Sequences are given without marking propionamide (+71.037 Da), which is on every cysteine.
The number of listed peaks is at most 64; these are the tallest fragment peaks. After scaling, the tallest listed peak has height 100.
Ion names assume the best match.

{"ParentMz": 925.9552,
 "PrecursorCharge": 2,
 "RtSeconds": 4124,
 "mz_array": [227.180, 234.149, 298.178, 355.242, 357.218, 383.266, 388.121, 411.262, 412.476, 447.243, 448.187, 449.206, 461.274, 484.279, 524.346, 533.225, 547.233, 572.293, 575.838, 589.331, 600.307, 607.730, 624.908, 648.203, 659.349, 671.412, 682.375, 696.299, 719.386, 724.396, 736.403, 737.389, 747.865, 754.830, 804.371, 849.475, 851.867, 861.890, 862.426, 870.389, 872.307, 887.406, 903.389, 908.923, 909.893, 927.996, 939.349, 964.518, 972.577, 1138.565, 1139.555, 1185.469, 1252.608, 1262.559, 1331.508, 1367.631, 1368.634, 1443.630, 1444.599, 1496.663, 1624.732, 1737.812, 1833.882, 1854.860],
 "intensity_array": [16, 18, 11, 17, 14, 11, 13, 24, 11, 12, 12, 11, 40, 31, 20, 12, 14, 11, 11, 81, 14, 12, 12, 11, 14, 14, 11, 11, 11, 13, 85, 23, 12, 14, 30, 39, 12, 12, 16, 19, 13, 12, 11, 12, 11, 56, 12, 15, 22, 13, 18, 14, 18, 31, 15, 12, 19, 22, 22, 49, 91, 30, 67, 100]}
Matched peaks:
y2: 234.15
y4: 461.27
y5: 589.33
y6: 736.40
y7: 849.48
y8: 964.52
y9: 1138.57
y10: 1252.61
y11: 1367.63
y12: 1496.66
y13: 1624.73
y14: 1737.81
b2: 227.18
b4: 484.28
b7: 887.41
b10: 1262.56
y6-NH3: 719.39
y11 iso1: 1368.63
Best hit: LLQEDNCDIFQNLSK
Confidence: 0.99
Alternatives: none
Calculated monoisotopic mass: 1849.8880 Da | Error: +4.2 ppm | Bonds covered: 12 of 14 | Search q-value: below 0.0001 | Observed mass: 1849.896 Da

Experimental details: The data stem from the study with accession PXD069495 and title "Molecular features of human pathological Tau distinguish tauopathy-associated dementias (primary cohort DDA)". Source species: Homo sapiens. Sample details: material: cerebral cortex; clinical group: chronic traumatic encephalopathy; extract: sarkosyl-insoluble fraction. Protease: trypsin. These spectra were measured on timsTOF Pro.